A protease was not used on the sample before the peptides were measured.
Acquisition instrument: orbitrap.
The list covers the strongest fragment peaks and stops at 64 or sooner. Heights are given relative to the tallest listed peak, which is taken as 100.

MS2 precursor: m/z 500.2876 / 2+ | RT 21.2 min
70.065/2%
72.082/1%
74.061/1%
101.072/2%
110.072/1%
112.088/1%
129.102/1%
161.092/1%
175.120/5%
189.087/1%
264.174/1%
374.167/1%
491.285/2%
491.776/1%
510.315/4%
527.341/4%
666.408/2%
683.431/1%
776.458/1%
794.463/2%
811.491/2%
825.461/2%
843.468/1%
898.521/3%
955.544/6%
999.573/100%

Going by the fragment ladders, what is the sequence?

The precursor is at m/z 500.2876, its charge is 2+, and its neutral mass is 998.561 Da.

Series: y; read from: C-terminus; start: water plus a proton (19.018):
y1 175.120: +156.102 = R
y? 527.341: +352.221 = an open gap
y? 683.431: +156.090 = a mass that would fit R, or G + V
y? 811.491: +128.060 = Q
y? 898.521: +87.030 = S
MH+ exceeds the last y ion by 101.05, corresponding to T

Starting from a proton (1.007), the b series reads from the N-terminus:
b2 189.087: +188.080 = a mass that would fit G + M, or S + T
b4 374.167: +185.080 = a mass that would fit A + N, or G + Q
b? 825.461: +451.294 = an open gap
MH+ less water exceeds the last b ion by 156.10, corresponding to R

From b 374.167, y 683.431 and the neutral mass: 57.02 = G
From b 374.167, y 527.341 and the neutral mass: 99.07 = V

Putting the steps together: TSQGV<352.221>R. This is not a full sequence.

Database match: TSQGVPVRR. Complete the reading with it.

- PVR: calculated 352.222, observed 352.221
Peptide mass: 998.562 Da (calculated).

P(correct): 0.99
Peak identities:
y1 175.12
y4 527.34
y4++ 264.17
y6 683.43
y7 811.49
y8 898.52
b2 189.09
b4 374.17
b8 825.46
y4-NH3 510.32
y6-NH3 666.41
y7-NH3 794.46
a1 74.06
a2 161.09
parent-H2O++ 491.29
parent-NH3++ 491.78
parent 999.57
Imm-P 70.07
Imm-V 72.08
Imm-Q 101.07
Imm-R-NH3 112.09